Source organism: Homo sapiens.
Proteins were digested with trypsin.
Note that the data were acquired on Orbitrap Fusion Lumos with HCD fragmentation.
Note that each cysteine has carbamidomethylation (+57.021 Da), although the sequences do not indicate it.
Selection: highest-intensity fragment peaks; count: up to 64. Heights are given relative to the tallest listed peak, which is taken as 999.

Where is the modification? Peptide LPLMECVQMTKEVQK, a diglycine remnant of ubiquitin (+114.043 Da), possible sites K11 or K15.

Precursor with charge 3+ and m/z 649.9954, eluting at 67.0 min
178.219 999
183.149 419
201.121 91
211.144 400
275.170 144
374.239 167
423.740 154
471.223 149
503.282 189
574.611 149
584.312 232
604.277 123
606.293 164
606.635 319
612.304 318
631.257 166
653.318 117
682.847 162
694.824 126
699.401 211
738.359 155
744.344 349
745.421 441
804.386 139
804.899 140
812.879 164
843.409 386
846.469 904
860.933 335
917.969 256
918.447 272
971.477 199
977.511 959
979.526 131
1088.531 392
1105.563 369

y2 at 275.170, y3 at 374.239 and y4 at 503.282: consistent with K11, not with K15. The modification resides on K11; written in full, LPLMECVQMTK[GG]EVQK.

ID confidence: 0.99
Fragment ions: 977.51 y7, 846.47 y6, 745.42 y5, 183.15 a2, 211.14 b2, 1088.53 y8-NH3, 843.41 b7, 1105.56 y8, 744.34 b6, 612.30 y14+++, 584.31 b5, 971.48 b8, 503.28 y4, 374.24 y3, 631.26 PLMEC internal, 812.88 y12++, 682.85 y10++, 738.36 y11-H2O++, 423.74 y6++, 275.17 y2, 604.28 MTK[GG]E internal